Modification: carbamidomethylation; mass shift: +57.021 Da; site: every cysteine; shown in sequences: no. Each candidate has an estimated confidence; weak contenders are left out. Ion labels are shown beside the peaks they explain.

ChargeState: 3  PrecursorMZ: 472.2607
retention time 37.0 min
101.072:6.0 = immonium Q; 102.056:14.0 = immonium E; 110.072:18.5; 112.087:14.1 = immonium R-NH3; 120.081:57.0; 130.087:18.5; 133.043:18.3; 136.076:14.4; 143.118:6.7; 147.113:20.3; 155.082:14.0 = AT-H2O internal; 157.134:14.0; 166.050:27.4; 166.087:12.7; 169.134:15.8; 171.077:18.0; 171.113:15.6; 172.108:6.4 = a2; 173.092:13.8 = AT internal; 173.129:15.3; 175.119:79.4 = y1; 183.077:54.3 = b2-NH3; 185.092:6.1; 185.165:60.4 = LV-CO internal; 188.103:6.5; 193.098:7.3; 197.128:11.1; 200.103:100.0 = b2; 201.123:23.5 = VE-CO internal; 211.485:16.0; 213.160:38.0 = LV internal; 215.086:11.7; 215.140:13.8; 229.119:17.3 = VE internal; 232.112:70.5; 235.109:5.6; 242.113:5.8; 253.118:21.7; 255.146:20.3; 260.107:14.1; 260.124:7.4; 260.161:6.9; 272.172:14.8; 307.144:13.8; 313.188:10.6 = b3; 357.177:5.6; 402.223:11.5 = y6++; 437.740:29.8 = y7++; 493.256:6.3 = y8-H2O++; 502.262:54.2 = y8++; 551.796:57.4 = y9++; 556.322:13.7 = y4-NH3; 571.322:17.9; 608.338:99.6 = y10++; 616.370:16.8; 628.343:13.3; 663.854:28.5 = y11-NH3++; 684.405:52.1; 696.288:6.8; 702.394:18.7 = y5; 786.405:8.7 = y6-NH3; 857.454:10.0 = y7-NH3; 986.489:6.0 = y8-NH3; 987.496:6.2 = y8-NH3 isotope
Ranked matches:
* AQLVEATEELRR - 99%
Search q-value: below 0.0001
Organism: Homo sapiens
Precursor neutral mass: 1413.760 Da
Cleavage: one end was not made by the enzyme
Stretches of unproven order: A1-Q2, E8-R11

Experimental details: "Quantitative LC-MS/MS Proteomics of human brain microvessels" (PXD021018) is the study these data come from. Sample species: Homo sapiens. Sample conditions: material: brain microvessels; extract: tryptic peptides (FASP). The peptides result from digestion with trypsin. The instrument in this experiment was Q Exactive HF; ions were fragmented by HCD.